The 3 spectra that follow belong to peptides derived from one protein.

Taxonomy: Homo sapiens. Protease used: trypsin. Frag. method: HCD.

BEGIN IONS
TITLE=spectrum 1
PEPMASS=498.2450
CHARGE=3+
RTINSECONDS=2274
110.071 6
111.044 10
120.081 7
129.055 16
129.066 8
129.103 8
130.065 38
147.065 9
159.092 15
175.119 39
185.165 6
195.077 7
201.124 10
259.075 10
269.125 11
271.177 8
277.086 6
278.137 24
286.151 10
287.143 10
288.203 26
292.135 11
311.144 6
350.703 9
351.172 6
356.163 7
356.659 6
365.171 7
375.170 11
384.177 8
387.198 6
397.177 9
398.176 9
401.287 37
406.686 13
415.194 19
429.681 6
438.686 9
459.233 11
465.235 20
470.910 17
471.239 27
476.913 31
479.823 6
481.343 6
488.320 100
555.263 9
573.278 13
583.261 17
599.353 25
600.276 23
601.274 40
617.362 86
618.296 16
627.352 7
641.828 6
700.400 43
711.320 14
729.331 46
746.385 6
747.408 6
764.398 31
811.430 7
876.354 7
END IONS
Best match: EREWQM[+15.9949]ESLIR
Assignment confidence: almost certain
Other possibilities: nothing close
What each peak is: 175.12 -> y1 | 288.20 -> y2 | 401.29 -> y3 | 488.32 -> y4 | 617.36 -> y5 | 764.40 -> y6 | 286.15 -> b2 | 415.19 -> b3 | 601.27 -> b4 | 729.33 -> b5 | 365.17 -> b5^2+ | 438.69 -> b6^2+ | 271.18 -> y2-NH3 | 599.35 -> y5-H2O | 700.40 -> y6-CH4SO | 746.39 -> y6-H2O | 269.13 -> b2-NH3 | 583.26 -> b4-H2O | 292.14 -> b4-H2O^2+ | 711.32 -> b5-H2O | 356.16 -> b5-H2O^2+ | 356.66 -> b5-NH3^2+ | 429.68 -> b6-H2O^2+ | 387.20 -> a3 | 573.28 -> a4 | 476.91 -> precursor-CH4SO^3+ | 201.12 -> internal-SL | 259.08 -> internal-M[+15.9949]E-H2O | 277.09 -> internal-M[+15.9949]E | 159.09 -> Imm-W

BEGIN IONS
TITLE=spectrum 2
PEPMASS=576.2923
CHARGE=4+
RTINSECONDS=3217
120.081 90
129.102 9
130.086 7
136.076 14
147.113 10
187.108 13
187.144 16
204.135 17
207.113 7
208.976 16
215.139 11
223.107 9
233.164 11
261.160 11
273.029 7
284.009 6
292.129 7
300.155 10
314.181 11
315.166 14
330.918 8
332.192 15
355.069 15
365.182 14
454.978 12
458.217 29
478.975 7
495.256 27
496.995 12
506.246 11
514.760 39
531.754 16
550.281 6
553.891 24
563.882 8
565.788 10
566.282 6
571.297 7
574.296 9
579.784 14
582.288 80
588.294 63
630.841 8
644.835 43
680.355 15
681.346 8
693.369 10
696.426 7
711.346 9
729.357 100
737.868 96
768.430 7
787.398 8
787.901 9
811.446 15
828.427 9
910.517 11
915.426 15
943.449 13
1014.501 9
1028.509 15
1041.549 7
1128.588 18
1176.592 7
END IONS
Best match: KRGETNNDLFLADVFSYQGK
Assignment confidence: almost certain
Other possibilities: nothing close
What each peak is: 147.11 -> y1 | 204.14 -> y2 | 332.19 -> y3 | 495.26 -> y4 | 582.29 -> y5 | 729.36 -> y6 | 365.18 -> y6^2+ | 828.43 -> y7 | 943.45 -> y8 | 915.43 -> b8 | 458.22 -> b8^2+ | 1028.51 -> b9 | 514.76 -> b9^2+ | 588.29 -> b10^2+ | 644.84 -> b11^2+ | 680.36 -> b12^2+ | 737.87 -> b13^2+ | 787.40 -> b14^2+ | 574.30 -> b15^3+ | 129.10 -> y1-H2O | 130.09 -> y1-NH3 | 187.11 -> y2-NH3 | 314.18 -> y3-H2O | 315.17 -> y3-NH3 | 711.35 -> y6-H2O | 506.25 -> b9-NH3^2+ | 579.78 -> b10-NH3^2+ | 233.16 -> internal-LF-CO | 261.16 -> internal-LF | 292.13 -> internal-YQ | 300.16 -> internal-LAD | 120.08 -> Imm-F | 136.08 -> Imm-Y | 787.90 -> b14^2+ iso1

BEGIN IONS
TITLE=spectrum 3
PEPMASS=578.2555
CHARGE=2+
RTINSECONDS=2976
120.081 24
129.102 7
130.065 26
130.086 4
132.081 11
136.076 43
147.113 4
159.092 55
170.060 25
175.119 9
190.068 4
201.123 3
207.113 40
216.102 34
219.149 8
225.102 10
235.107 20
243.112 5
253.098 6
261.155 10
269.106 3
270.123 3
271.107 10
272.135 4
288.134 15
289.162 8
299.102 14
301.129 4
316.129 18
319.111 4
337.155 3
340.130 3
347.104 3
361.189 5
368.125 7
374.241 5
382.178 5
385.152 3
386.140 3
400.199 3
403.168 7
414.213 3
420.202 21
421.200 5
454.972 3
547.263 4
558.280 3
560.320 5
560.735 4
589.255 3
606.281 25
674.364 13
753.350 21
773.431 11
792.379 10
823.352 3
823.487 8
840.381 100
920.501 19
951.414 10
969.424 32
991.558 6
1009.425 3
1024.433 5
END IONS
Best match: WESFWMNR
Assignment confidence: almost certain
Other possibilities: nothing close
What each peak is: 175.12 -> y1 | 289.16 -> y2 | 420.20 -> y3 | 606.28 -> y4 | 753.35 -> y5 | 840.38 -> y6 | 969.42 -> y7 | 316.13 -> b2 | 272.14 -> y2-NH3 | 589.26 -> y4-NH3 | 823.35 -> y6-NH3 | 951.41 -> y7-H2O | 385.15 -> b3-H2O | 288.13 -> a2 | 207.11 -> internal-SF-CO | 235.11 -> internal-SF | 120.08 -> Imm-F | 159.09 -> Imm-W

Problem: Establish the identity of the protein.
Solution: Intraflagellar transport protein 122 homolog (IFT122, Q9HBG6).

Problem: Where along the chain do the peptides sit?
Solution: WESFWMNR (190-197), EREWQMESLIR (464-474), KRGETNNDLFLADVFSYQGK (686-705).

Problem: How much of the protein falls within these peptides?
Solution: The protein has 1241 residues and they cover 39 of them (3%).